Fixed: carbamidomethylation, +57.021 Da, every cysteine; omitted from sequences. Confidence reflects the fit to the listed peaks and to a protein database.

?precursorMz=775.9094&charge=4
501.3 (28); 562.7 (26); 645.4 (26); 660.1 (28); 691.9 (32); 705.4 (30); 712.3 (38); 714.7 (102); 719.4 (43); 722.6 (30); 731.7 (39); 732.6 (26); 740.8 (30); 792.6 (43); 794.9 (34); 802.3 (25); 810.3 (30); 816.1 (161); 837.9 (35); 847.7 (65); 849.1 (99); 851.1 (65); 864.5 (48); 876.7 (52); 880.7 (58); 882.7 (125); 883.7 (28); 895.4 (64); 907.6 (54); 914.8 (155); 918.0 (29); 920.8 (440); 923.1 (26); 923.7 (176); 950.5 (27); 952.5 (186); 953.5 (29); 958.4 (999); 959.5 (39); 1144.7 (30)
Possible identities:
#1 DILNTVADRCEILFEDLLLNEIPEKK: probable
PTMs: only the fixed ones; Chemical formula: C137H226N34O45S; Mass error: -2.5 ppm; Intensity explained: 59%; Backbone bonds with an ion: 8 of 25; Source protein: Protein odr-4 homolog (Odr4, Q4PJX1); Taxon: Mus musculus
Assignments: y4 at 501.3 | y20+++ at 816.1 | y21+++ at 849.1 | y14++ at 851.1 | y22+++ at 882.7 | y15++ at 907.6 | y23-H2O+++ or y23-NH3+++ at 914.8 | y23+++ at 920.8 | y24+++ at 958.4

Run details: The study's record names Mus musculus and Rattus norvegicus. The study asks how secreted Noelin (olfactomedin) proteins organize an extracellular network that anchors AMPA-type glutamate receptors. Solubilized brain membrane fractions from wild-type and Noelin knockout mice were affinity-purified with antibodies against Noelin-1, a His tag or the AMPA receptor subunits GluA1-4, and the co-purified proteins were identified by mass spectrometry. Conditions of this sample: method: Orbitrap Elite, nanoLC-MS/MS, CID top-10, positive; genotype: Noelin-1/2/3 triple knockout; treatment: affinity purification with anti-GluA1-4 antibody mix. The sample was digested using trypsin. MS2 fragmentation method: CID. The fragment scans are low resolution (about ±0.5 m/z).